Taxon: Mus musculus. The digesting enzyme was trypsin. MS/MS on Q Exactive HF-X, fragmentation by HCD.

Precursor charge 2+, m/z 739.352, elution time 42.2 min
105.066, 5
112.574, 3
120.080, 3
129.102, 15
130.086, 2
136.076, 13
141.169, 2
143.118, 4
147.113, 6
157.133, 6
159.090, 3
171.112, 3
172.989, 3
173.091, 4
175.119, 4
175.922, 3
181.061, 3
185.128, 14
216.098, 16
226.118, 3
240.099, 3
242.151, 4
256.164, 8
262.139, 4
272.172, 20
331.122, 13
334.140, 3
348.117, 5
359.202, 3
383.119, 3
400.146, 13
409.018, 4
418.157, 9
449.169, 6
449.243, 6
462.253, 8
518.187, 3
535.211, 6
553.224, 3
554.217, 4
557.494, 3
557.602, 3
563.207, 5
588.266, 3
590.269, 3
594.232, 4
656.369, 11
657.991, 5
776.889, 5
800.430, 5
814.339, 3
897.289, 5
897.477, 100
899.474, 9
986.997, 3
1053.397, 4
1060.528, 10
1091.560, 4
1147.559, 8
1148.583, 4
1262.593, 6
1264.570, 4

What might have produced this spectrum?
SQDSYPGSPSLSPR (99%)

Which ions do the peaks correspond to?
175.119 = y1; 272.172 = y2; 359.202 = y3; 656.369 = y6; 800.430 = y8; 897.477 = y9; 449.243 = y9++; 1060.528 = y10; 1147.559 = y11; 1262.593 = y12; 216.098 = b2; 331.122 = b3; 418.157 = b4; 400.146 = b4-H2O; 563.207 = b5-H2O; 136.076 = imm(Y)

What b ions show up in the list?
b2, b3 and b4.

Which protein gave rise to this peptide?
Ran-binding protein 10 (Ranbp10, Q6VN19), residues 358 to 371.

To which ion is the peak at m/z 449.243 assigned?
Assignment for m/z 449.243: y9++, i.e. the last 9 residues (PGSPSLSPR), charge 2+.

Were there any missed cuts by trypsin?
The peptide contains none.